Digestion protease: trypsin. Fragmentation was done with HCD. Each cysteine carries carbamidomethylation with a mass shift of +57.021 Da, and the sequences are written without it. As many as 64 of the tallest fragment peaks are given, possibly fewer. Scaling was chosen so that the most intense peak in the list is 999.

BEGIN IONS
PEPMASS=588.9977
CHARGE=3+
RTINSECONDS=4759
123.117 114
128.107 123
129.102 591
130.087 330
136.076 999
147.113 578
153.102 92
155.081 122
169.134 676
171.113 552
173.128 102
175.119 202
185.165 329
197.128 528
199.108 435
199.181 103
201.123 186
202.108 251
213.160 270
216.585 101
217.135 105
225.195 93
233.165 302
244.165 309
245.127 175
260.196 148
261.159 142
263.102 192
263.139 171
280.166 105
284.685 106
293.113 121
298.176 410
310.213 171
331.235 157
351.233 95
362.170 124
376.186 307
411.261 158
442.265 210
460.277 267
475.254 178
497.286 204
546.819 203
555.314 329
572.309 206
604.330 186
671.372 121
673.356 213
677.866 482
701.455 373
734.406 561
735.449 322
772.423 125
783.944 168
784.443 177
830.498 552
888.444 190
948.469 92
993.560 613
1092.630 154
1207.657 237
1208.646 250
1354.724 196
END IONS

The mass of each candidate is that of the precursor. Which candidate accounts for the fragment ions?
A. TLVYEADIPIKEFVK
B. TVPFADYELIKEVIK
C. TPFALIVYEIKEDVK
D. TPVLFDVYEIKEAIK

The answer is D, TPVLFDVYEIKEAIK. Matching b and y ions: 2 for A, 5 for B, 3 for C and 22 for D.

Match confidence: 99%
Peak identities:
m/z 136.076: Imm-Y
m/z 169.134: int. PV-CO
m/z 993.560: y8
m/z 129.102: y1-H2O
m/z 147.113: y1
m/z 734.406: y12²⁺
m/z 171.113: a2
m/z 830.498: y7
m/z 197.128: int. PV
m/z 677.866: y11²⁺
m/z 199.108: b2
m/z 298.176: b3
m/z 701.455: y6
m/z 130.087: y1-NH3
m/z 555.314: y14³⁺
m/z 185.165: int. VL-CO
m/z 376.186: int. LFD
m/z 233.165: int. LF-CO
m/z 213.160: int. VL
m/z 460.277: y4
m/z 1207.657: y10
m/z 673.356: b6
m/z 442.265: y4-H2O
m/z 572.309: int. PVLFD
m/z 497.286: y8²⁺
m/z 546.819: y9²⁺
m/z 1354.724: y11
m/z 263.102: int. FD
m/z 604.330: y10²⁺
m/z 475.254: int. VLFD
m/z 784.443: y13²⁺ M+1
m/z 310.213: int. PVL
m/z 263.139: int. VY
m/z 783.944: y13²⁺
m/z 411.261: b4
m/z 331.235: y3
m/z 1092.630: y9
m/z 260.196: y2
m/z 261.159: int. LF
m/z 772.423: b7
m/z 362.170: int. FDV
m/z 293.113: int. YE
m/z 671.372: int. PVLFDV
m/z 280.166: b3-H2O
m/z 351.233: y6²⁺